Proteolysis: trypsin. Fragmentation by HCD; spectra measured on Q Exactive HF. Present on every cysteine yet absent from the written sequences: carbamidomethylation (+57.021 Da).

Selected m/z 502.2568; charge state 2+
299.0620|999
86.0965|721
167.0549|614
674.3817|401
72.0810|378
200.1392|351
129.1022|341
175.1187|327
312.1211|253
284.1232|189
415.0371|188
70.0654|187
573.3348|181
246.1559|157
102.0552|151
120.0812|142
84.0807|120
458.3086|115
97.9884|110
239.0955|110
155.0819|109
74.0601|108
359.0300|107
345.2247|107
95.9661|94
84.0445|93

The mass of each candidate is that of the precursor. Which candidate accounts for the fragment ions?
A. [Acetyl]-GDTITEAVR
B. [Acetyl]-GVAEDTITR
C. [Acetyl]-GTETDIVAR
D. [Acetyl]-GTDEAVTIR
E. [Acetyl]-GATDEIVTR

(C)
The b and y ions that match come to 2 for A, 1 for B, 6 for C, 1 for D and 1 for E.

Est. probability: 0.99
Fragment matches: 175.12 is y1; 246.16 is y2; 345.22 is y3; 458.31 is y4; 573.33 is y5; 674.38 is y6; 312.12 is b3-H2O; 72.08 is imm V; 74.06 is imm T; 84.04 is imm E-H2O; 86.10 is imm L/I; 102.06 is imm E